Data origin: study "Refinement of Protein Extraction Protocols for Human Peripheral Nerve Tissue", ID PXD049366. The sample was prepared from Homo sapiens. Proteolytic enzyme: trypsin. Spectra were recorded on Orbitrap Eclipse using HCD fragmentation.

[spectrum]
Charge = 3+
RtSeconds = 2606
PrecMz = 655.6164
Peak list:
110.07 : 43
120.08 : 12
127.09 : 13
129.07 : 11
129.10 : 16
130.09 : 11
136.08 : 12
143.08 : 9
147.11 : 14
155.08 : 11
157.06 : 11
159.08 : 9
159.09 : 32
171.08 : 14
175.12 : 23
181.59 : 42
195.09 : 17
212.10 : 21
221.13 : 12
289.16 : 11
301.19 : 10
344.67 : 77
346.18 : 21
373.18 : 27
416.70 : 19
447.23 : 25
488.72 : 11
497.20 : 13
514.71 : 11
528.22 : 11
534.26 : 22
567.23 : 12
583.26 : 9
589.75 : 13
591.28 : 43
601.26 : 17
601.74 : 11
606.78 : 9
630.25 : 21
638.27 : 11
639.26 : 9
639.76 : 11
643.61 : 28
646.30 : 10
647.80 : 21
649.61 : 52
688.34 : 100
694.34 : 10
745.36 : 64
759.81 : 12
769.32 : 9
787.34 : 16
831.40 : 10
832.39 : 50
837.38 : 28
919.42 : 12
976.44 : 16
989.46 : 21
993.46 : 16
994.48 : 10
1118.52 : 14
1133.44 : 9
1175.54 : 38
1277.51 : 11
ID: NPSSAGSWN(deam)SGSSGPGSTGNR
Certainty: 0.95
Molecular formula: C77H117N27O34 | Theoretical neutral mass: 1963.8256 Da | Precursor error: +0.9 ppm | Share of listed intensity explained: 58% | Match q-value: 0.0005 | Protein match: Fibrinogen alpha chain (FGA, P02671) | Location: 288-308
Annotation:
127.09  GP-CO internal
129.07  AG internal
155.08  GP internal
159.08  SA internal
159.09  imm(W)
175.12  y1
212.10  b2
289.16  y2
344.67  y7^2+
346.18  y3
373.18  y8^2+
416.70  y9^2+
447.23  y4
488.72  y11^2+
497.20  b6-NH3
534.26  y5
589.75  y13^2+
591.28  y6
601.26  b7
649.61  parent-H2O^3+
688.34  y7
745.36  y8
769.32  b8-H2O
787.34  b8
832.39  y9
919.42  y10
976.44  y11
1133.44  b12
1277.51  b14